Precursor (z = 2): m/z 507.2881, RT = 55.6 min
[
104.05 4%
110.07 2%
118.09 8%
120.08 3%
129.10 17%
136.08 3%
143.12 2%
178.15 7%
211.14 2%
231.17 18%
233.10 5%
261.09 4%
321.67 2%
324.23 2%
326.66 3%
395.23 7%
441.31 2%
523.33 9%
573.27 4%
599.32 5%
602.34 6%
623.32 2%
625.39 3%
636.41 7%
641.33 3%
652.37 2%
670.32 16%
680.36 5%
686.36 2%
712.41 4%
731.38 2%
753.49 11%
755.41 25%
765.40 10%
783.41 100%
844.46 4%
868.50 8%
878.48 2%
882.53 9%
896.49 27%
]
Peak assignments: 118.09: y1 +V; 231.17: y2 +L; 441.31: y4 +PL; 625.39: y6 +PS; 753.49: y7 +K; 882.53: y8 +E; 261.09: b2 +ME; 573.27: b5 +KPS; 670.32: b6 +P; 783.41: b7 +L; 896.49: b8 +L; 326.66: b6-H2O(2+); 765.40: b7-H2O; 878.48: b8-H2O; 233.10: a2; 755.41: a7; 868.50: a8; 211.14: int(PL); 324.23: int(PLL); 395.23: int(PSPL); 104.05: M immonium
Putative IDs:
  MEKPSPLLV	confident
Molecular formula: C46H80N10O13S | Calculated monoisotopic mass: 1012.5627 Da | Error: -1.0 ppm | Bond coverage: 7 of 8 | Stretches of unproven order: P4-S5

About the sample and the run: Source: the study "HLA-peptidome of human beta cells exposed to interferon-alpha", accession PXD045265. The sample originates from Homo sapiens. Immunopeptidomics of the human ECN90 beta-cell line, resting or exposed to interferon-alpha, to see how the cytokine changes the HLA class I peptide repertoire. Only interferon-alpha-treated runs are present in this subset, with biological replicates split into odd and even HPLC fractions. Conditions of this sample: strain: ECN90 beta-cell line; material: pancreatic beta cells; treatment: interferon-alpha; fraction: even HPLC fractions pool. These are peptides measured without any protease digest. The measurements were made on Q Exactive HF.